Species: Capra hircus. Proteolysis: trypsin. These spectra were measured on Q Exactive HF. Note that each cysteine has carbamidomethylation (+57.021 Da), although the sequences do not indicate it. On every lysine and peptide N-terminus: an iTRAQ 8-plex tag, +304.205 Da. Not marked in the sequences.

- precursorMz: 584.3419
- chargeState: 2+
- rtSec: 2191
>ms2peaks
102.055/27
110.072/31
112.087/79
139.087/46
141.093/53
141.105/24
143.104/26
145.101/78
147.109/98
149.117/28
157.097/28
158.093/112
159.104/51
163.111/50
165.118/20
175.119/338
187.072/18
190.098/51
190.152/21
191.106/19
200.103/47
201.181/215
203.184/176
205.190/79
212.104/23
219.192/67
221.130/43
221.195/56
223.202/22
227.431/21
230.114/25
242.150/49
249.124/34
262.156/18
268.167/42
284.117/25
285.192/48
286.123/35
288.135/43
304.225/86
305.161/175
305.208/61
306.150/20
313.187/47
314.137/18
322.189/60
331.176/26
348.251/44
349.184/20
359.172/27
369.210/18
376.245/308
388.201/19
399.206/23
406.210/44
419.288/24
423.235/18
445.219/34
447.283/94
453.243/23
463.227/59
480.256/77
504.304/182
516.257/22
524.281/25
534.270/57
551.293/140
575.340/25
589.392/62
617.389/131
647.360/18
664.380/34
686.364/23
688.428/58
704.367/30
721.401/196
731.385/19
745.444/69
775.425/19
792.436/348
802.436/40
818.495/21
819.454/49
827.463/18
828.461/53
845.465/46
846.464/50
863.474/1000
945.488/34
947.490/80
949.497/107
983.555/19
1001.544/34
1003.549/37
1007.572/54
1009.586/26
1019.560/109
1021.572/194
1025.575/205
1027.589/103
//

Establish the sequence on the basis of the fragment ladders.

Neutral precursor mass: 1166.669 Da, from m/z 584.3419 at charge 2+.

y series, read from the C-terminus, beginning at water plus a proton (19.018):
y1 175.119: +156.101 = R
y2 322.189: +147.070 = F
y3 423.235: +101.046 = T
y4 480.256: +57.021 = G
y5 551.293: +71.037 = A
y6 664.380: +113.087 = L/I
y7 721.401: +57.021 = G
y8 792.436: +71.035 = A
From the last y ion to the intact peptide (MH+): 375.24 = A with the terminal +304.21

b fragments, read from the N-terminus, starting with one proton (1.007):
b1 376.245: +375.238 = A with the terminal +304.21
b2 447.283: +71.038 = A
b3 504.304: +57.021 = G
b4 617.389: +113.085 = L/I
b5 688.428: +71.039 = A
b6 745.444: +57.016 = G
From: last b ion; to: whole peptide (MH+ - H2O); difference: 404.22 = a gap, left open

Match = AAGLAGTFR, mass (calc.) = 1166.671 Da. These steps cannot tell L from I.

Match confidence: 99%
Fragment annotation: y1 +R 175.119, y2 +F 322.189, y3 +T 423.235, y4 +G 480.256, y5 +A 551.293, y6 +L 664.380, y7 +G 721.401, y8 +A 792.436, b1 +A 376.245, b2 +A 447.283, b3 +G 504.304, b4 +L 617.389, b5 +A 688.428, b6 +G 745.444, y1-NH3 158.093, y2-NH3 305.161, y3-NH3 406.210, y4-NH3 463.227, y5-NH3 534.270, y6-NH3 647.360, y7-NH3 704.367, y8-NH3 775.425, a1 348.251, a2 419.288, prec-H2O^2 575.340, internal AGT-H2O 212.104, internal AGT 230.114, internal AGL 242.150, internal AGLA 313.187, immonium R-NH3 112.087